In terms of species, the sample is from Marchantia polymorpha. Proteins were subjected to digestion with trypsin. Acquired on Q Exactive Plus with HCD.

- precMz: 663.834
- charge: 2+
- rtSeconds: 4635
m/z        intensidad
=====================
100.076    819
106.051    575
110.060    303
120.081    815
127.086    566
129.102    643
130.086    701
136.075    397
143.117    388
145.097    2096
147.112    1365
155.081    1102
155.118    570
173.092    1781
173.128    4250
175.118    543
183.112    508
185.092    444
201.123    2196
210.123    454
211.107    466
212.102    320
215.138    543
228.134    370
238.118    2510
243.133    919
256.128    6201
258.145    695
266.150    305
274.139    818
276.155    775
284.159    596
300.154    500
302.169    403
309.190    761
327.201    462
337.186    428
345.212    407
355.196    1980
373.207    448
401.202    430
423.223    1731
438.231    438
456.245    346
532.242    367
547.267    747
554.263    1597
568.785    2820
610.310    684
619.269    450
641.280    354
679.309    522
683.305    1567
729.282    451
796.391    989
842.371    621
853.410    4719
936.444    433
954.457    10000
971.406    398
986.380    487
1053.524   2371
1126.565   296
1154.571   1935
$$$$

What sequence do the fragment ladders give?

The neutral mass calculated from the precursor m/z 663.834 and charge 2+ is 1325.653 Da.

In the y series, reading runs from the C-terminus and begins at water plus a proton (19.018):
y1 147.112: +128.094 = K
y2 276.155: +129.043 = tentatively E
y3 423.223: +147.068 = F
y4 554.263: +131.040 = M
y5 683.305: +129.042 = E
y6 796.391: +113.086 = L/I
y7 853.410: +57.019 = G
y8 954.457: +101.047 = T
y9 1053.524: +99.067 = V
y10 1154.571: +101.047 = T
Interval from the last y ion to the full peptide (MH+): 172.09 = possibly A + T (order not shown)

b ladder, starting at 1.007 for a proton, read from the N-terminus:
b2 173.092: +172.085 = possibly A + T (order not shown)
b3 274.139: +101.047 = T
b4 373.207: +99.068 = V

Putting the steps together: <172.085>TVTGLEMF<129.043>K. This is not a full sequence. L stands for leucine or isoleucine, which have the same mass.

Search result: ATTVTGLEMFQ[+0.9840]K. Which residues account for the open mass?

- AT: calculated 172.085, observed 172.085
- Q[+0.9840]: calculated 129.043, observed 129.043
Whole peptide: calculated 1325.654 Da, measured 1325.653.

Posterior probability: 99%
Identified fragments: 120.081 = imm F, 129.102 = y1-H2O, 130.086 = y1-NH3, 145.097 = a2, 147.112 = y1, 155.081 = b2-H2O, 173.092 = b2, 173.128 = int TV-CO, 183.112 = int TV-H2O, 201.123 = int TV, 215.138 = int LE-CO, 243.133 = int LE, 256.128 = b3-H2O, 258.145 = y2-H2O, 274.139 = b3, 276.155 = y2, 284.159 = int TTV-H2O, 300.154 = int GLE, 302.169 = int TTV, 345.212 = a4, 355.196 = b4-H2O, 373.207 = b4, 401.202 = int TGLE, 423.223 = y3, 456.245 = b5-H2O, 554.263 = y4, 568.785 = y10-H2O 2+, 683.305 = y5, 796.391 = y6, 853.410 = y7, 936.444 = y8-H2O, 954.457 = y8, 1053.524 = y9, 1154.571 = y10